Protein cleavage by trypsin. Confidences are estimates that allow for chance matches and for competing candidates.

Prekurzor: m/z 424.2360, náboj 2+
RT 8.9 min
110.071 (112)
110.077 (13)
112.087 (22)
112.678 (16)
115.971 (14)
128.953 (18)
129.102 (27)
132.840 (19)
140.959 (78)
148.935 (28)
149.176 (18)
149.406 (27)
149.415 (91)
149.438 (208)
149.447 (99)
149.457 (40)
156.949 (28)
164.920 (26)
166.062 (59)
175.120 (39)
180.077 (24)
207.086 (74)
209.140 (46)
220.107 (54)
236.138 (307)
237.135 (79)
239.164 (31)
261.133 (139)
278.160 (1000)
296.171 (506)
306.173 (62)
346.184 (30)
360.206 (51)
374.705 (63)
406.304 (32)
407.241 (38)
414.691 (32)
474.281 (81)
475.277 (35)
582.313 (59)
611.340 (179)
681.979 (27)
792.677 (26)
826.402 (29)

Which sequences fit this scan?
VHHKGNR
How sure: 99%
Other possibilities: -

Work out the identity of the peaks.
imm(H) = 110.071 | imm(R-NH3) = 112.087 | y1 = 175.120 | a2 = 209.140 | b2 = 237.135 | y5++ = 306.173 | y3 = 346.184 | y6++ = 374.705 | y4 = 474.281 | y5 = 611.340

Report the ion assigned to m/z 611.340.
For m/z 611.340, the assignment is y5: the last 5 residues (HKGNR), charge 1+.

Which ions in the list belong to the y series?
y1, y3, y4, y5 and y6.